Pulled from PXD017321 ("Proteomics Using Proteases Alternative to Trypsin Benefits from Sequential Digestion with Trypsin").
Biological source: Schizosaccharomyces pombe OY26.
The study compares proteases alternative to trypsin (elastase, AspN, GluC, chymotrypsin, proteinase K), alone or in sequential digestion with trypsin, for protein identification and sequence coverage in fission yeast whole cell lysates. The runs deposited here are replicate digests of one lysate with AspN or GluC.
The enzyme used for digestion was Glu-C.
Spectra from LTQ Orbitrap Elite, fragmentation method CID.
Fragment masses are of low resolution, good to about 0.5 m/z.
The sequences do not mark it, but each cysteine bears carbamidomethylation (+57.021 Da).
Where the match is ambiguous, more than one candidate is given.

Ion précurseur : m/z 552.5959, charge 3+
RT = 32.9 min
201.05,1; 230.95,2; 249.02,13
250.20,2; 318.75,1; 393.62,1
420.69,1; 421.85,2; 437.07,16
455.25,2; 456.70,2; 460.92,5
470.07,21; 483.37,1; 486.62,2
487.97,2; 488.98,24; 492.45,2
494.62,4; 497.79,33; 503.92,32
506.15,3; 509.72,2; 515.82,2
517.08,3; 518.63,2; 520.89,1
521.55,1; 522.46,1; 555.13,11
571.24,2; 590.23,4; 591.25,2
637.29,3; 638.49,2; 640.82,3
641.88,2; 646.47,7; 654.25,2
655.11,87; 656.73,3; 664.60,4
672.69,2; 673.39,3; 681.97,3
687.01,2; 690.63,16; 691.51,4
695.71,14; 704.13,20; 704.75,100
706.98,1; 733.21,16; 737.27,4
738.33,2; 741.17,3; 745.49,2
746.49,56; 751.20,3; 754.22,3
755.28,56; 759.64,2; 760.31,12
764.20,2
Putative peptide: HENVRNRSDAEVTE
How sure: confident, 99%
Error: -0.0 ppm
Backbone bonds with an ion: 6 of 13
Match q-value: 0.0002
Protein match: ATP-dependent RNA helicase dbp2 (dbp2, P24782)
Species: Schizosaccharomyces pombe
Observed mass: 1654.766 Da
Residues whose order the peaks leave open: E2-D9
Peak annotations: 249.02 y2; 437.07 b11(3+); 470.07 b12(3+); 503.92 b13(3+); 555.13 b9(2+); 590.23 b10(2+); 655.11 b11(2+); 695.71 y12(2+) or b12-H2O(2+); 704.75 b12(2+); 733.21 b6-NH3; 755.28 b13(2+); 760.31 y13(2+)